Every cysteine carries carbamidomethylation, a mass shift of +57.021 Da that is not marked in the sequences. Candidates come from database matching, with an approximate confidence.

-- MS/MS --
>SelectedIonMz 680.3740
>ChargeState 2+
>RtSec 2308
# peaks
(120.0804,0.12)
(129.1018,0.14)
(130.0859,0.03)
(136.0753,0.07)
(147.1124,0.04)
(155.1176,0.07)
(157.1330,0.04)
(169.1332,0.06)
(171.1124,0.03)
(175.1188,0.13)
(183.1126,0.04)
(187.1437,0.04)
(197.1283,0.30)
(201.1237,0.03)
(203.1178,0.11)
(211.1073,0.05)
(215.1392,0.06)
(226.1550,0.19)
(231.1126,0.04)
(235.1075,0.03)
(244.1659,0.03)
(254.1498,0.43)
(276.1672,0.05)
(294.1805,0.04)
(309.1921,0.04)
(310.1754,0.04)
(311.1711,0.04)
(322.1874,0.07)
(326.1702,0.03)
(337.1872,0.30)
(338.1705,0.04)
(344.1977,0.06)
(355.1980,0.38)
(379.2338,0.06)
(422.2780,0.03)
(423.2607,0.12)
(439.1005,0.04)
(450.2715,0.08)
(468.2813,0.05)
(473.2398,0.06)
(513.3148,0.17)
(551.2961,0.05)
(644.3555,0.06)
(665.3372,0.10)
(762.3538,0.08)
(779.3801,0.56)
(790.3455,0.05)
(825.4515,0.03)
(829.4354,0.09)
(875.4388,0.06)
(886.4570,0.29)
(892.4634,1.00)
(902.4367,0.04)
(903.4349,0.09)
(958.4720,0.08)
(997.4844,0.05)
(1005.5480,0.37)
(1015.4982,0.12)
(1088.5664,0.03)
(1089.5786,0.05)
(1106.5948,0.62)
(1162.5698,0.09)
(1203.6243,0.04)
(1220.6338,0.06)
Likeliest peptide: [+26.0157]-INTIINNQFTR
How sure: 80%
Lower-ranked matches: -
Precursor neutral mass: 1358.733 Da
Matched peaks:
m/z 120.0804: imm F
m/z 175.1188: y1
m/z 187.1437: internal-TI-CO
m/z 197.1283: internal-TI-H2O
m/z 215.1392: internal-TI
m/z 226.1550: a2
m/z 254.1498: b2
m/z 276.1672: y2
m/z 337.1872: b3-H2O
m/z 338.1705: b3-NH3
m/z 355.1980: b3
m/z 450.2715: b4-H2O
m/z 468.2813: b4
m/z 551.2961: y4
m/z 665.3372: y5
m/z 762.3538: y6-NH3
m/z 779.3801: y6
m/z 875.4388: y7-NH3
m/z 892.4634: y7
m/z 1005.5480: y8
m/z 1089.5786: y9-NH3
m/z 1106.5948: y9
m/z 1220.6338: y10

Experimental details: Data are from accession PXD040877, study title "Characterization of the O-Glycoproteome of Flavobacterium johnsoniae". Taxon: Flavobacterium johnsoniae UW101. Experimental condition: strain: UW101; extract: SDS-PAGE gel bands, trypsin digest. Cleavage enzyme: trypsin. Instrument | Orbitrap Fusion Lumos.